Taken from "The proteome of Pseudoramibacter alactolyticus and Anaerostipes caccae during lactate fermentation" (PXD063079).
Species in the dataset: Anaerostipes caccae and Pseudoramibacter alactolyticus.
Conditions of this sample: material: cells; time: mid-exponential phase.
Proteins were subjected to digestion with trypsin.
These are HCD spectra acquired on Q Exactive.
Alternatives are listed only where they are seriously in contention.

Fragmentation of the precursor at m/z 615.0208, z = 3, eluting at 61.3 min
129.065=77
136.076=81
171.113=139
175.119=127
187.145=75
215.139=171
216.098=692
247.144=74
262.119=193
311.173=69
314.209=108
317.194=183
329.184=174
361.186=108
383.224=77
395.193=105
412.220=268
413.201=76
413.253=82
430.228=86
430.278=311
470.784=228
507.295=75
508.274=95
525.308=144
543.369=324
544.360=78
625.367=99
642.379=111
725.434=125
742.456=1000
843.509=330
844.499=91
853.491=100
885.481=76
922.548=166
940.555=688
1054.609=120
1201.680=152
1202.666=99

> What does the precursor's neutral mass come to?
1842.041 Da, the result of (m/z minus 1.00728) times 3.

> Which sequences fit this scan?
TNLTLVFNPTQALLAAR
Reliability: 99%

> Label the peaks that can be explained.
175.119  y1
187.145  internal LT-CO
215.139  internal LT
216.098  b2
247.144  internal VF
262.119  internal FN
311.173  b3-H2O
314.209  internal TLV
317.194  y3
329.184  b3
361.186  internal VFN
412.220  b4-H2O
413.201  b4-NH3
413.253  y4-NH3
430.228  b4
430.278  y4
470.784  y9²⁺
525.308  b5-H2O
543.369  y5
625.367  b6-NH3
642.379  b6
725.434  y7-NH3
742.456  y7
843.509  y8
885.481  b8-H2O
922.548  y9-H2O
940.555  y9
1054.609  y10
1201.680  y11

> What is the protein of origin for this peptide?
Probable transaldolase (tal, B0MBN2, Anaerostipes caccae), residues 106 to 122.

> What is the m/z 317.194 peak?
The ion observed at m/z 317.194 is y3. It represents the last 3 residues (AAR), charge 1+.